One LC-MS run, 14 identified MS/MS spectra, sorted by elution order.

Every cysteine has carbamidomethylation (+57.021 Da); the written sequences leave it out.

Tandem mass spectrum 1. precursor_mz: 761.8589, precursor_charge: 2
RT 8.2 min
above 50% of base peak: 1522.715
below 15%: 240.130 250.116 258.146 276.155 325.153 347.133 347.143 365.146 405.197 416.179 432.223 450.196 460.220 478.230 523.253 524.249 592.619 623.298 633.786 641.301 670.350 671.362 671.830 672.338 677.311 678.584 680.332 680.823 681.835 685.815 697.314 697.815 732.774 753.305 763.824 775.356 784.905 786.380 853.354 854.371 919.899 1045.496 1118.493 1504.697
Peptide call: YNSLPYDHKEEK (99%)
Order not fixed by the main ion series: N2-S3, P5-D7, H8-K9, E11-K12
Explained peaks:
y2	276.155
y3	405.197
y5	670.350
y8	1045.496
y8(2+)	523.253
y11(2+)	680.332
b3	365.146
b4	478.230
y2-H2O	258.146
b3-H2O	347.133
b4-H2O	460.220
a2	250.116
precursor	1522.715
internal HKEE	524.249
internal PYDHK	641.301

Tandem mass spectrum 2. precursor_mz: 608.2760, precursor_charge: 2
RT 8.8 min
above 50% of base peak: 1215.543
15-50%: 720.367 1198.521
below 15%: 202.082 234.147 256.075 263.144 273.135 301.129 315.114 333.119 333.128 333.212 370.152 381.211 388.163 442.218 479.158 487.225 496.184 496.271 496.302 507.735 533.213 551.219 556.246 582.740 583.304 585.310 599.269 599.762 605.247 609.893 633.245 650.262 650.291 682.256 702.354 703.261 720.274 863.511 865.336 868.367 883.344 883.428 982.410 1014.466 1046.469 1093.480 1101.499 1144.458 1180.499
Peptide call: NSMYHSYVSK (99%)
Order not fixed by the main ion series: S9-K10
Explained peaks:
y2	234.147
y3	333.212
y4	496.271
y5	583.304
y6	720.367
y7	883.428
y7(2+)	442.218
y8	1014.466
y8(2+)	507.735
y9	1101.499
b2	202.082
b3	333.119
b4	496.184
b5	633.245
b6	720.274
b7	883.344
b8	982.410
y6-H2O	702.354
b3-H2O	315.114
b4-NH3	479.158
b6-NH3	703.261
b7-H2O	865.336
a5	605.247
precursor-H2O(2+)	599.269
precursor-NH3(2+)	599.762
precursor	1215.543
internal YH-CO	273.135
internal YH	301.129
internal YHS-H2O	370.152
internal YHS	388.163
internal HSYV	487.225
internal YHSY	551.219

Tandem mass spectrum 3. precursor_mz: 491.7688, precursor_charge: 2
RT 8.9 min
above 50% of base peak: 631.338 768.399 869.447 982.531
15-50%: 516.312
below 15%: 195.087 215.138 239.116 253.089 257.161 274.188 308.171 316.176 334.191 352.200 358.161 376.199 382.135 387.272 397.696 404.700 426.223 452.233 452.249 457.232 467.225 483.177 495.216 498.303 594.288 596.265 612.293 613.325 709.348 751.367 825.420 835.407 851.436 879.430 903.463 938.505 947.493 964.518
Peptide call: LTHDELVR (99%)
Order not fixed by the main ion series: V7-R8
Explained peaks:
y2	274.188
y3	387.272
y4	516.312
y5	631.338
y5(2+)	316.176
y6	768.399
y7	869.447
b2	215.138
b3	352.200
b4	467.225
b5	596.265
b6	709.348
y2-NH3	257.161
y4-H2O	498.303
y5-H2O	613.325
y6-NH3	751.367
y7-H2O	851.436
y7-H2O(2+)	426.223
b3-H2O	334.191
precursor	982.531
internal DEL	358.161
internal HDE	382.135
internal DELV	457.232
internal HDEL	495.216

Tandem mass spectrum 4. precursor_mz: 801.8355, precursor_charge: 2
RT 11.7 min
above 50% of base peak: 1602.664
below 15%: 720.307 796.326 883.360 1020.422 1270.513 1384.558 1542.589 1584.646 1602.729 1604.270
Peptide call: AFNSYHSETEMMR (90%)
Order not fixed by the main ion series: A1-F2, S4-Y5, E8-R13
Explained peaks:
y6	796.326
y7	883.360
y8	1020.422
y10	1270.513
y11	1384.558
b6	720.307
precursor	1602.664

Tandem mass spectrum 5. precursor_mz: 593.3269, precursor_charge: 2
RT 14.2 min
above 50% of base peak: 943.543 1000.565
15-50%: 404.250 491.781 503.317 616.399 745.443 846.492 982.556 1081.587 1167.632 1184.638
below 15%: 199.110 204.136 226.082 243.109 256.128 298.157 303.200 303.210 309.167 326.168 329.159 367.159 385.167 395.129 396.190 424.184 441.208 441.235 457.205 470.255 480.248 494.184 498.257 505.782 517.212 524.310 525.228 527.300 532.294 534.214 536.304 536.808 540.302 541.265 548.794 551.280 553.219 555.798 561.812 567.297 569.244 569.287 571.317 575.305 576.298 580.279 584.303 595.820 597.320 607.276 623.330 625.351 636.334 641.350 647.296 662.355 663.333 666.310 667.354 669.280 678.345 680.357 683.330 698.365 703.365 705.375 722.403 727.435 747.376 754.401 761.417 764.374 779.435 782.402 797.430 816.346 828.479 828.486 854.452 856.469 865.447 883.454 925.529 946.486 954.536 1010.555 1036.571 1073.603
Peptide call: NAGPTELVTVGK (99%)
Order not fixed by the main ion series: G11-K12
Explained peaks:
y2	204.136
y3	303.200
y4	404.250
y5	503.317
y6	616.399
y7	745.443
y8	846.492
y9	943.543
y10	1000.565
y11(2+)	536.304
b3	243.109
b5	441.208
b7	683.330
b8	782.402
b9	883.454
y7-H2O	727.435
y8-H2O	828.486
y9-H2O	925.529
y10-H2O	982.556
y10-H2O(2+)	491.781
y11-H2O(2+)	527.300
b3-NH3	226.082
b5-NH3	424.184
b6-NH3	553.219
b7-NH3	666.310
b9-H2O	865.447
internal GPT	256.128
internal GPTE	385.167
internal PTEL	441.235
internal PTELV	540.302
internal PTELVT	641.350
y11(2+) M+1	536.808

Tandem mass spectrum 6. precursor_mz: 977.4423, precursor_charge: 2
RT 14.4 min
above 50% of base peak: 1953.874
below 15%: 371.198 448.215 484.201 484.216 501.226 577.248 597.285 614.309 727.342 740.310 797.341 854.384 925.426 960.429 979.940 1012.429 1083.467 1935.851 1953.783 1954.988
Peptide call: QGTDVLQEASQGYETDGR (90%)
Order not fixed by the main ion series: Q1-V5, Q7-E8, S10-Q11, T15-R18
Explained peaks:
y4	448.215
y5	577.248
y6	740.310
y7	797.341
y9	1012.429
y10	1083.467
y13(2+)	727.342
b5	501.226
b6	614.309
b5-NH3	484.201
b6-NH3	597.285
b8-NH3	854.384
b9-NH3	925.426
precursor	1953.874

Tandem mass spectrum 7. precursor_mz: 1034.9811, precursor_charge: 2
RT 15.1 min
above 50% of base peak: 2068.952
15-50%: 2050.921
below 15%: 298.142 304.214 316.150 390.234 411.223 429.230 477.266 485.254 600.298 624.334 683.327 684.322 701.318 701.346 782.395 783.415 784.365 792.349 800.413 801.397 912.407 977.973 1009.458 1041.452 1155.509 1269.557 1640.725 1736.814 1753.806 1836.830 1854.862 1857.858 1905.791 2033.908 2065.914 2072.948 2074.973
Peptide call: DVTLGNTVNNEQCFSSGVK (99%)
Order not fixed by the main ion series: D1-V2, G5-N6, N10-Q12, S16-K19
Explained peaks:
y4	390.234
y5	477.266
y6	624.334
y7	784.365
y10	1155.509
y11	1269.557
y15	1640.725
y16	1753.806
y17	1854.862
b3	316.150
b4	429.230
b6	600.298
b7	701.346
b8	800.413
b3-H2O	298.142
b4-H2O	411.223
b7-NH3	684.322
precursor	2068.952

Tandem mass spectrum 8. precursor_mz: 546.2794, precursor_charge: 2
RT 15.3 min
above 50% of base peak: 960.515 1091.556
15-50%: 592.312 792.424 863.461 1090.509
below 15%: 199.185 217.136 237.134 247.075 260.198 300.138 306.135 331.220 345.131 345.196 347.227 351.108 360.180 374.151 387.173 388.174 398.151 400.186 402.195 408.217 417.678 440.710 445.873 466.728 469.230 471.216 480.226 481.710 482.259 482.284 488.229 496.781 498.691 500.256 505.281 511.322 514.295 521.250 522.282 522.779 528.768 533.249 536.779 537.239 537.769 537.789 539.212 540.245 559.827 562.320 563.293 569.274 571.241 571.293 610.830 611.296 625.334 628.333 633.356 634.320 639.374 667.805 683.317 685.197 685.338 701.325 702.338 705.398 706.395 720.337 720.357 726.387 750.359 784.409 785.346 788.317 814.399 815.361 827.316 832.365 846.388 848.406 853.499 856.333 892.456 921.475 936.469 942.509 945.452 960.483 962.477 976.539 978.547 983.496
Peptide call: MPASLSGGMIK (99%)
Order not fixed by the main ion series: none
Explained peaks:
y2	260.198
y5	505.281
y6	592.312
y7	705.398
y8	792.424
y9	863.461
y10	960.515
b3	300.138
b4	387.173
b5	500.256
b8	701.325
b9	832.365
b10	945.452
y10-H2O	942.509
b6-H2O	569.274
b8-H2O	683.317
precursor-NH3(2+)	537.769
precursor	1091.556

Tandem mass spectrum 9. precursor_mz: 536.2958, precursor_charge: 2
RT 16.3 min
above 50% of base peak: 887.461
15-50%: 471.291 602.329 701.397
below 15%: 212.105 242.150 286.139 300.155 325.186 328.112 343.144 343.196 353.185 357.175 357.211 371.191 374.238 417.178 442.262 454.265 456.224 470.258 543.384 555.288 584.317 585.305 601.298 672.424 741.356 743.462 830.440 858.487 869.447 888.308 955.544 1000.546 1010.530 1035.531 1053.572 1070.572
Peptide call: AIGEVMPNLK (99%)
Order not fixed by the main ion series: N8-K10
Explained peaks:
y3	374.238
y4	471.291
y5	602.329
y6	701.397
y7	830.440
y8	887.461
y9	1000.546
b3	242.150
b4	371.191
b5	470.258
b6	601.298
y3-NH3	357.211
y4-NH3	454.265
y5-NH3	585.305
y8-H2O	869.447
a4	343.196
a5	442.262
internal GEV	286.139
internal IGE	300.155
internal PNL	325.186
internal MPN	343.144
internal GEVM	417.178
internal MPNL	456.224
Likely interfering peptide: DPDAEALLVK [z=2] - b3 328.112, y5 543.384, y6 672.424, y7 743.462, y8 858.487, y9 955.544

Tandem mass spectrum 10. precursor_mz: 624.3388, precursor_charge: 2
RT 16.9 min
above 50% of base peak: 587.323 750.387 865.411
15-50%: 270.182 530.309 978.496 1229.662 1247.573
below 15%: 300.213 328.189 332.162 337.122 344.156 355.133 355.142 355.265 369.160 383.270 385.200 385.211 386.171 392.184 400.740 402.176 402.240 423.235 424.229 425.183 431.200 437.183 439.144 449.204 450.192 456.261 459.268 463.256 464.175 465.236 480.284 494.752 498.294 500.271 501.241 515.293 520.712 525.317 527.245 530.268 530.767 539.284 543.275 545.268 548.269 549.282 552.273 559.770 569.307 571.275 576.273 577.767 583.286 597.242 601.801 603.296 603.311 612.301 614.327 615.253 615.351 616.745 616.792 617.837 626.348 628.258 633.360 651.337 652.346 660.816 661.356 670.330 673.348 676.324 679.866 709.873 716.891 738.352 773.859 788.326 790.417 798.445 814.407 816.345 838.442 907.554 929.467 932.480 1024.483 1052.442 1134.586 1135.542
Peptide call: LGVIDYGAGNLR (99%)
Order not fixed by the main ion series: N10-R12
Explained peaks:
y3	402.240
y4	459.268
y5	530.309
y6	587.323
y7	750.387
y8	865.411
y9	978.496
y10(2+)	539.284
y11	1134.586
b3	270.182
b4	383.270
b5	498.294
b6	661.356
y10-NH3(2+)	530.767
b5-H2O	480.284
a6	633.360
internal IDYG	449.204

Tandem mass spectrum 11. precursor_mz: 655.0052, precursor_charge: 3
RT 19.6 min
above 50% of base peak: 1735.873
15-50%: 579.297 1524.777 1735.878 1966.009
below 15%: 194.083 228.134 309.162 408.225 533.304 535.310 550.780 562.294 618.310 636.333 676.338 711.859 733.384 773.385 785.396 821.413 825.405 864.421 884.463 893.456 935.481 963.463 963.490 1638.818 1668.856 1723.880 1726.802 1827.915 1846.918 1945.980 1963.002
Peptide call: VQPNPVVEHVMEASSLAR (90%)
Order not fixed by the main ion series: V1-Q2, P5-E8, E12-A13, S14-R18
Explained peaks:
y5	533.304
y7	733.384
y8	864.421
y9	963.490
y10(2+)	550.780
y14	1524.777
y15	1638.818
y16	1735.878
y16(3+)	579.297
b2	228.134
y17-NH3	1846.918
precursor	1963.002
internal PNPV	408.225
internal PVVEH	562.294
internal PNPVVE	636.333

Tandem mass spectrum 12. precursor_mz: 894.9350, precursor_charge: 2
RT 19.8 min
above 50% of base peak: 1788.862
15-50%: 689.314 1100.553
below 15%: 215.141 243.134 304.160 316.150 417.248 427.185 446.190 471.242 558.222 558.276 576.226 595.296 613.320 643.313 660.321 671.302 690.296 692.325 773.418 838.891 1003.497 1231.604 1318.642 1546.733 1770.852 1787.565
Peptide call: IELDSMPTEIDQIER (99%)
Order not fixed by the main ion series: I1-E2, L3-D4, T8-E9, D11-Q12, E14-R15
Explained peaks:
y2	304.160
y3	417.248
y5	660.321
y6	773.418
y8	1003.497
y9	1100.553
y10	1231.604
y11	1318.642
y13	1546.733
b2	243.134
b4	471.242
b5	558.276
b6	689.314
y5-NH3	643.313
b6-H2O	671.302
a2	215.141
precursor	1788.862
internal LDS	316.150

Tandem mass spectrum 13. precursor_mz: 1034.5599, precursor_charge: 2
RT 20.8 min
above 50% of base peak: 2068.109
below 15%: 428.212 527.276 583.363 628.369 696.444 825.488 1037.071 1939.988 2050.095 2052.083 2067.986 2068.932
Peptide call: KPMLLLEPGENFAPVEGVK (90%)
Order not fixed by the main ion series: K1-L5, P8-A13, P14-K19
Explained peaks:
y6	628.369
b5	583.363
b6	696.444
b7	825.488
precursor	2068.109

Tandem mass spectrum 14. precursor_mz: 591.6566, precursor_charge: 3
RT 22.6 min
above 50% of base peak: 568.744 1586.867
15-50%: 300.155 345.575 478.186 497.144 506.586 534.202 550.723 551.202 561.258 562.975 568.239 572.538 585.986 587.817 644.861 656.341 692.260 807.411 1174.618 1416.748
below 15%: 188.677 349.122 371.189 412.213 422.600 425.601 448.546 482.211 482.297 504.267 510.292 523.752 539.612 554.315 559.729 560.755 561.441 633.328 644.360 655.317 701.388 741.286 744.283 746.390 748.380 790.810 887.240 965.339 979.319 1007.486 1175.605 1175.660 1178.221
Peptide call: SVGLELPAFLGKPMEGK (90%)
Order not fixed by the main ion series: S1-V2, G3-L4, P7-L10, G11-K17
Explained peaks:
y7	746.390
y11	1174.618
y11(2+)	587.817
y12(2+)	644.360
y13	1416.748
y15	1586.867
precursor-NH3(3+)	585.986
internal GLE	300.155

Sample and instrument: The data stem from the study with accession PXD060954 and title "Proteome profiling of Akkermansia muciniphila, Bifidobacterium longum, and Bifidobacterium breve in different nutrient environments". The specimen is from Akkermansia muciniphila ATCC BAA-835. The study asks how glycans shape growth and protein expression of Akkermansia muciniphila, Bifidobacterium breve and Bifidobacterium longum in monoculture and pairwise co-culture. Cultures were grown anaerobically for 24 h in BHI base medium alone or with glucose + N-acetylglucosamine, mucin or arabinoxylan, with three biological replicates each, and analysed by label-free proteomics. Recorded for this sample: strain: ATCC BAA-835; treatment: monoculture; medium: BHI base medium; material: cell pellet; time: 24 h. Digestion of the proteins employed trypsin. Acquired on timsTOF Pro.